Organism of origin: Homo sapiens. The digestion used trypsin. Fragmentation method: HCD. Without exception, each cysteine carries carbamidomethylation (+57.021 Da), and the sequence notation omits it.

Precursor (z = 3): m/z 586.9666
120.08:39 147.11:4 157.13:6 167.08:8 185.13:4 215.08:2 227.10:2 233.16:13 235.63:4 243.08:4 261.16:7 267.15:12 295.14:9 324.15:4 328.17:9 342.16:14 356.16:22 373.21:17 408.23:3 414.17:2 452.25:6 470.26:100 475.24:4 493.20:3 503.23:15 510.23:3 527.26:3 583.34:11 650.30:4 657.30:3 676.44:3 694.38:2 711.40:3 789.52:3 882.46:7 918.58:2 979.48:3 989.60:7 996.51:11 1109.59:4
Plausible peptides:
1) (-17.03)-QMIFFLNGNQLPPEK: 0.99
Modified residues: cyclisation to pyroglutamate on the N-terminus; Molecular formula: C82H123N19O22S; Error: -1.8 ppm; Backbone bonds with an ion: 11 of 14; From protein: RING finger and SPRY domain-containing protein 1 (RSPRY1, Q96DX4); Residues: 438-452; Precursor neutral mass: 1757.878 Da; Order taken from the database: Q1-M2, G8-N9, P13-E14
Fragment ions: imm F at 120.08 | y1 at 147.11 | a2 at 215.08 | internal PE at 227.10 | internal IF-CO at 233.16 | y4++ at 235.63 | b2 at 243.08 | internal IF at 261.16 | internal FF-CO at 267.15 | internal FF at 295.14 | internal PPE at 324.15 | a3 at 328.17 | b3 at 356.16 | y3 at 373.21 | internal IFF at 408.23 | internal NGNQ at 414.17 | y4-H2O at 452.25 | y4 at 470.26 | a4 at 475.24 | b4 at 503.23 | y5 at 583.34 | b5 at 650.30 | y6-NH3 at 694.38 | y6 at 711.40 | y8 at 882.46 | y9-NH3 at 979.48 | y9 at 996.51 | y10 at 1109.59